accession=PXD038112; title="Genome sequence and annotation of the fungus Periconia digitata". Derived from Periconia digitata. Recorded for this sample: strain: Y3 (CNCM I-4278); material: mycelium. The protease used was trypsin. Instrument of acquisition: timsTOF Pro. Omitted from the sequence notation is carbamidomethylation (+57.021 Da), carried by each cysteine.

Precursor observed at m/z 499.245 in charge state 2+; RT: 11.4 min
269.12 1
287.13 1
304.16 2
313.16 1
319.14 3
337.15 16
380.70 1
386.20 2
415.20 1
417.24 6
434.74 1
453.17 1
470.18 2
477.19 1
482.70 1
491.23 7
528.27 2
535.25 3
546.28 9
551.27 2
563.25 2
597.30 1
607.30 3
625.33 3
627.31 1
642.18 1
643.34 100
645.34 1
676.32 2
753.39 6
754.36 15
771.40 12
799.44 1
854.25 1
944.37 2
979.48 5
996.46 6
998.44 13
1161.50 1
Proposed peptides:
1. EPQPELER (99%)
PTMs: none | Explained intensity: 74% | Backbone bonds with an ion: 5 of 7 | Measured neutral mass: 996.475 Da | Residues the ladder does not order: E1-P2, E7-R8
Peak annotations:
287.13	y2-NH3
304.16	y2
313.16	y5-H2O++
337.15	b3-H2O
386.20	y6++
417.24	y3
528.27	y4-H2O
546.28	y4
563.25	b5-H2O
625.33	y5-H2O
643.34	y5
676.32	b6-H2O
753.39	y6-H2O
754.36	y6-NH3
771.40	y6